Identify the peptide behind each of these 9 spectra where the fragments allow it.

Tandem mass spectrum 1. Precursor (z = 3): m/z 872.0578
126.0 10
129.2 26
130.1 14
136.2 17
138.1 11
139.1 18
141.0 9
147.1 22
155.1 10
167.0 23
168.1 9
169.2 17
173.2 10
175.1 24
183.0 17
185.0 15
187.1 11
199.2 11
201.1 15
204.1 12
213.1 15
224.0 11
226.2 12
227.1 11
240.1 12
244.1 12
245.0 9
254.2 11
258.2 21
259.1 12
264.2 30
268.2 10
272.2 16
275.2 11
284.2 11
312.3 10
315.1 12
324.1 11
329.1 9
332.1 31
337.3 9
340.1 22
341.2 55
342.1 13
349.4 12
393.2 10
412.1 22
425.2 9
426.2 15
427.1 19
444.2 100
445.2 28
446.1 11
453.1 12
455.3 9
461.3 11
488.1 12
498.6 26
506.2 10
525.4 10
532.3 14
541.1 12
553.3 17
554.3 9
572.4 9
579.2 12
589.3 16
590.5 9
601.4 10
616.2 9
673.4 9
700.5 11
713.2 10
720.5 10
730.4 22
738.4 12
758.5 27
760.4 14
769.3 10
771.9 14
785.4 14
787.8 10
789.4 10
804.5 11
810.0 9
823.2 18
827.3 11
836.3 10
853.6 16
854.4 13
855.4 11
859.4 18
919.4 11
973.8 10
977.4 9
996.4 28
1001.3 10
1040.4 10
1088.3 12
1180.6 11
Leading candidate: unknown

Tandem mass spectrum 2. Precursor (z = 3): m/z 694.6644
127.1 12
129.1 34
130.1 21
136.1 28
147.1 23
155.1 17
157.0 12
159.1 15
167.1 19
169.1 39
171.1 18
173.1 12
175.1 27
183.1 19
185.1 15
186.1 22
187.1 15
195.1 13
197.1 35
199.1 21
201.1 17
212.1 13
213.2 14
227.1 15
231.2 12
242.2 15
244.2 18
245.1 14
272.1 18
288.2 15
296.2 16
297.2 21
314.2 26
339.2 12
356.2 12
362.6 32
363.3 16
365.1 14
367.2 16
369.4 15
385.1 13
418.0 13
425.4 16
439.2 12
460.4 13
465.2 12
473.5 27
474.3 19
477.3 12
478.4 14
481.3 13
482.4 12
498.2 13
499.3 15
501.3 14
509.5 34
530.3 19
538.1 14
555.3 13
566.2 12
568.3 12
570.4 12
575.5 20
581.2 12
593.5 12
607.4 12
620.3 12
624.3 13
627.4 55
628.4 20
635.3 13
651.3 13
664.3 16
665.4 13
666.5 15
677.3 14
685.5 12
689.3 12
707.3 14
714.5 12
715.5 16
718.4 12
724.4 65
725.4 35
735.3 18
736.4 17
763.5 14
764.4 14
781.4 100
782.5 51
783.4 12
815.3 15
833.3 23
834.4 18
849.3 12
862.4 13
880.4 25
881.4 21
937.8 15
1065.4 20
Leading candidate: NGSPT[Phospho]PAGALAGGAVGPPGGPGSR, 85%; alternatively NGS[Phospho]PTPAGALAGGAVGPPGGPGSR, 15%
Identified fragments, assuming the first: 781.4 y9+ | 724.4 y8+ | 627.4 y7+ | 782.5 y9+ M+1 | 725.4 y8+ M+1 | 362.6 y8++ | 175.1 y1+ | 880.4 y10+ | 833.3 b9+ | 628.4 y7+ M+1 | 530.3 y6+ | 735.3 b9-H3PO4+ | 155.1 b2-NH3+ | 664.3 b8-H3PO4+ | 815.3 b9-H2O+ | 651.3 b15++ | 439.2 b5-H3PO4+ | 566.2 b13++ | 356.2 b4+

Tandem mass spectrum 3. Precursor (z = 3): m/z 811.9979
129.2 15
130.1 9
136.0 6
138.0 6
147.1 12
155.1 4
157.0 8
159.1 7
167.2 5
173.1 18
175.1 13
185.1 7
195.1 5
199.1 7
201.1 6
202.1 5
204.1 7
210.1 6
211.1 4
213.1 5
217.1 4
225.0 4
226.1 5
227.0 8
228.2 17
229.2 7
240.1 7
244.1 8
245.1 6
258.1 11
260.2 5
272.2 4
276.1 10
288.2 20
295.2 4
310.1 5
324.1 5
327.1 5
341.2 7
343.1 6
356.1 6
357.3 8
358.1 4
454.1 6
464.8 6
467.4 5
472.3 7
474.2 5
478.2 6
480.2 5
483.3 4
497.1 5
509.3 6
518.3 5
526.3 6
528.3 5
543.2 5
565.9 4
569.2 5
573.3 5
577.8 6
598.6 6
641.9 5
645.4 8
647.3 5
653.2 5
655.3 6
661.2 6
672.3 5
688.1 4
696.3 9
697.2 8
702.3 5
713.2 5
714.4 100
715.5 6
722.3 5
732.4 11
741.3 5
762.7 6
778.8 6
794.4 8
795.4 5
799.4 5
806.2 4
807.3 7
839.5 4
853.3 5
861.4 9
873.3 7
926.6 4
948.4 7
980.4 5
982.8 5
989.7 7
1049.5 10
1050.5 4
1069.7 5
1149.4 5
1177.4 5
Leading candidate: no reliable match

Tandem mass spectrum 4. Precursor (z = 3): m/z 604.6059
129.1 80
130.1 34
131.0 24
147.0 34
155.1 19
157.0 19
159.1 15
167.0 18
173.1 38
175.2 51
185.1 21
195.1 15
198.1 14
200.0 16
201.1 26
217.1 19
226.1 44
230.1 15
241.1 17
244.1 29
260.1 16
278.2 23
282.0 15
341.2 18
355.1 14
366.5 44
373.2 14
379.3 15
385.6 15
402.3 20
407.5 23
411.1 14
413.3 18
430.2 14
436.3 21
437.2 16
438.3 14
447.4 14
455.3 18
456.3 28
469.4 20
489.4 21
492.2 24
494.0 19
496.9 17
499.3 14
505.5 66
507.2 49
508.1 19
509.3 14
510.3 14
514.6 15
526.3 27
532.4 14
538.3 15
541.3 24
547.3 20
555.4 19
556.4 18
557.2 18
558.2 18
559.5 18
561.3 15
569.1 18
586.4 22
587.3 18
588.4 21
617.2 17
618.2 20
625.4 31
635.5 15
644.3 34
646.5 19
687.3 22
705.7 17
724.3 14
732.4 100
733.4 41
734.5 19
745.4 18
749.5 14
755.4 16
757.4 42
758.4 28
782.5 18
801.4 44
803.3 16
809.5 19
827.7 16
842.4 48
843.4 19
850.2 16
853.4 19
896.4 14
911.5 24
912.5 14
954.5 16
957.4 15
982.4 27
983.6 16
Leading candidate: LSSERDS[Phospho]PGAPQAGTMK, 85%; alternatively LSS[Phospho]ERDSPGAPQAGTMK, 10%
Identified fragments, assuming the first: 732.4 y7+ | 129.1 y1-H2O+ | 505.5 b9++ | 507.2 y5+ | 757.4 b7-H3PO4+ or y15-H3PO4++ | 733.4 y7+ M+1 | 173.1 a2+ | 644.3 b12-H2O++ | 147.0 y1+ | 456.3 b9-H3PO4++ | 201.1 b2+ | 278.2 y2+ | 436.3 y4+ | 402.3 y8++ | 508.1 y5+ M+1 | 803.3 y8+ | 260.1 a3+ or y2-H2O+ | 957.4 y10+ | 379.3 y3+ or b7-H3PO4++

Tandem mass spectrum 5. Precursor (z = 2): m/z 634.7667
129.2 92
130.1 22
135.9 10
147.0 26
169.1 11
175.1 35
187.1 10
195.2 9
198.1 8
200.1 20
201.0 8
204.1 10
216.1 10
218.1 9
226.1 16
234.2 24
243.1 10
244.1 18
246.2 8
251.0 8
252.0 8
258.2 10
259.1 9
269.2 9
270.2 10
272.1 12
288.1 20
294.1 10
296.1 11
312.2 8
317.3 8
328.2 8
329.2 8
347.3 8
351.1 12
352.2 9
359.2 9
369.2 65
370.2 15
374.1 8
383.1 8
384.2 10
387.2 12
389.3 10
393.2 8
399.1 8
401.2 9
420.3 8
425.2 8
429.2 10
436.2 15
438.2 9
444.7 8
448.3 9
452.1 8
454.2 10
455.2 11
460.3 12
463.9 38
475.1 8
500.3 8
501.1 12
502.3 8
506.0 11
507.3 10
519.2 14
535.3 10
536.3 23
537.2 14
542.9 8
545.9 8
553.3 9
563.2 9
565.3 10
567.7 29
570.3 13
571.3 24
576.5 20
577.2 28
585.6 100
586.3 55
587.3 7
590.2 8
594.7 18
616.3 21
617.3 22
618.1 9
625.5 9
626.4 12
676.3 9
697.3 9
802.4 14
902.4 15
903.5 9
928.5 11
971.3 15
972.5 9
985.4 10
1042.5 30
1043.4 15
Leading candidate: KGGSGSGSDS[Phospho]PPR, 95%
Identified fragments: 585.6 prec-H3PO4++ | 369.2 y3+ | 175.1 y1+ | 1042.5 y12-H3PO4+ | 536.3 y4+ | 226.1 b3-NH3+ | 1043.4 y12-H3PO4+ M+1 | 519.2 y4-NH3+ | 802.4 b10-H3PO4+ | 272.1 y2+ | 387.2 b5+ | 928.5 y10-H3PO4+ | 169.1 b2-NH3+ | 985.4 y11-H3PO4+ | 243.1 b3+ | 359.2 a5+ | 438.2 y4-H3PO4+ | 553.3 y5-H3PO4+ | 697.3 y7-H3PO4+ | 312.2 b4-H2O+

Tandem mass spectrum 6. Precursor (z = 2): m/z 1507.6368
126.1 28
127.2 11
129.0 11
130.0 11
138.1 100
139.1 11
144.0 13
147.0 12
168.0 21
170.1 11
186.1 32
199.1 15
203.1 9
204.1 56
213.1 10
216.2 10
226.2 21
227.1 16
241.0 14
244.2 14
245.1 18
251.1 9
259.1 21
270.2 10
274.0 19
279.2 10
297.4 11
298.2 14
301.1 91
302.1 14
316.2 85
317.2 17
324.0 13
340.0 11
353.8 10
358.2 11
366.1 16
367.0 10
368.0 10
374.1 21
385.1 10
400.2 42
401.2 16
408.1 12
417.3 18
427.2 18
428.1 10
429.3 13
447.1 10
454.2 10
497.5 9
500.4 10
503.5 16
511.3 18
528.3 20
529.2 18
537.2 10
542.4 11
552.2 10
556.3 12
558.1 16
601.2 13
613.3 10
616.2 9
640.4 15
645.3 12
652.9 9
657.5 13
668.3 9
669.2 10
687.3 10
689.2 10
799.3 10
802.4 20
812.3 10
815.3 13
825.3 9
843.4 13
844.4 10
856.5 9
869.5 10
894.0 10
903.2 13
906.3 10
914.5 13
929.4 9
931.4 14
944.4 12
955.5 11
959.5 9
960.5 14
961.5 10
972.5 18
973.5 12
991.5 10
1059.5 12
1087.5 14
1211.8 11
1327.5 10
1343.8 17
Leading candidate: SDLIEDEELEDTGKGS[Phospho]EDEWEQVGPK, 50%; alternatively SDLIEDEELEDT[Phospho]GKGSEDEWEQVGPK, 45%
Identified fragments, assuming the first: 301.1 y3+ | 316.2 b3+ | 400.2 y4+ | 226.2 y2-H2O+ | 528.3 y5+ | 802.4 b7+ | 511.3 y5-NH3+ | 972.5 y8+ | 558.1 b5+ | 298.2 b3-H2O+ | 931.4 b8+ | 244.2 y2+ | 1087.5 y9+ | 657.5 y6+ | 429.3 b4+ | 843.4 y7+ | 147.0 y1+ | 645.3 a6+ | 973.5 y8+ M+1 | 129.0 y1-H2O+ | 203.1 b2+

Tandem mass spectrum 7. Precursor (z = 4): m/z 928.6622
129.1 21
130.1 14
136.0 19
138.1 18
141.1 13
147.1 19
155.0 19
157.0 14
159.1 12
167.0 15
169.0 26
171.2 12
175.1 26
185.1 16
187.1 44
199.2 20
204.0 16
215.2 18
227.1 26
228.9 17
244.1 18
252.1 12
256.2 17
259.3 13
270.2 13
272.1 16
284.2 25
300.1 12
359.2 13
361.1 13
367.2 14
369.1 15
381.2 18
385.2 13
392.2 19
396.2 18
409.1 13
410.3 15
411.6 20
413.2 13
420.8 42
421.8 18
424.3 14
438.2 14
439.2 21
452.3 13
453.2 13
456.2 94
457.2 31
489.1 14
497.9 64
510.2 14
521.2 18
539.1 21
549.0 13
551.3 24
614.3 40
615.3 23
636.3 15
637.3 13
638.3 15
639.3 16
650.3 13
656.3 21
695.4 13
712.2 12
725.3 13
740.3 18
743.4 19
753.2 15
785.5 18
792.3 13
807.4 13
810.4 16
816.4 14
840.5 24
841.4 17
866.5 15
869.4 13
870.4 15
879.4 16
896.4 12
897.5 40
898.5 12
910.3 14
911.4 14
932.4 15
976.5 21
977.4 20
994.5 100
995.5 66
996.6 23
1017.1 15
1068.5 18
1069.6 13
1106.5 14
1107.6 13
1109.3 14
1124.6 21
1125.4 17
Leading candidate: unassigned

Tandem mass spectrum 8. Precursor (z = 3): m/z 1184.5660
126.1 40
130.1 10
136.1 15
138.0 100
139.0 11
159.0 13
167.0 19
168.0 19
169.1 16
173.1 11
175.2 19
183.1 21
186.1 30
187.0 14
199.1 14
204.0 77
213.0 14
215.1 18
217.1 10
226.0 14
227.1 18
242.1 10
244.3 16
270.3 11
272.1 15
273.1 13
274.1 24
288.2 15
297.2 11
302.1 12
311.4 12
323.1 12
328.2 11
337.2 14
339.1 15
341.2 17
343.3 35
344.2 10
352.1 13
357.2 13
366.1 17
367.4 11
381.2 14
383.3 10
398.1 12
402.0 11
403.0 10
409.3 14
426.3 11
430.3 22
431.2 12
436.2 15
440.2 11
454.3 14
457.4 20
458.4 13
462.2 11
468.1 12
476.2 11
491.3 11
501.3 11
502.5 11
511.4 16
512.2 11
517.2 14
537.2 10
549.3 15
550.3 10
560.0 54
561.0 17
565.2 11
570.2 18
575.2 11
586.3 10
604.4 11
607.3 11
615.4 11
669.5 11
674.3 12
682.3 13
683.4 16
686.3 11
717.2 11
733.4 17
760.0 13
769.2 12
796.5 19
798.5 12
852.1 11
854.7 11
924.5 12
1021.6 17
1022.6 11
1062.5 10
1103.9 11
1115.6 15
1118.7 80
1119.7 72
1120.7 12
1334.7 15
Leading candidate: no peptide assigned

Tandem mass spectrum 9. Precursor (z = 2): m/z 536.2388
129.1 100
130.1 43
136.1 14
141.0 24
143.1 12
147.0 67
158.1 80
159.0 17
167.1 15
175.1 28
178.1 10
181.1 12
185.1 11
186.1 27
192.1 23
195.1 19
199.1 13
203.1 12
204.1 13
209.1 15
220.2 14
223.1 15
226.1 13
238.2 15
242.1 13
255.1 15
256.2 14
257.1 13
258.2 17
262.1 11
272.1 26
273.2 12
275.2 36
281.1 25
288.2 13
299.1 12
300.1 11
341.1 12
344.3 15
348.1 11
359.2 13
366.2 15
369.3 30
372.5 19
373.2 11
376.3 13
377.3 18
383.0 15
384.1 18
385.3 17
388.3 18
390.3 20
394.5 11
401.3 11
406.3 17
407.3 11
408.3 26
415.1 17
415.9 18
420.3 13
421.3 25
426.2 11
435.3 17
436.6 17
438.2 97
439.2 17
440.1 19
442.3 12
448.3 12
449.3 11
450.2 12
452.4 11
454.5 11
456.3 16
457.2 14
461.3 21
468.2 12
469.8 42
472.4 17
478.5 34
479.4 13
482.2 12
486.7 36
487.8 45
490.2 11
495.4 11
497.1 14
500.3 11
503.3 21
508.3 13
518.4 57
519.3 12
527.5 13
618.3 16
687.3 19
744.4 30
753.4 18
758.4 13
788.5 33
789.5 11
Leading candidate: NATS[Phospho]DDIKK, 80%; alternatively NAT[Phospho]SDDIKK, 20%
Identified fragments, assuming the first: 129.1 y1-H2O+ | 158.1 a2+ | 147.0 y1+ | 275.2 y2+ | 788.5 y7-H3PO4+ | 186.1 b2+ | 503.3 y4+ | 687.3 y6-H3PO4+ | 388.3 y3+ | 618.3 y5+ | 789.5 y7-H3PO4+ M+1

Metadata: The origin of the sample is Mus musculus. Data were collected on Orbitrap Fusion Lumos. The fragment scans are low resolution (about ±0.5 m/z).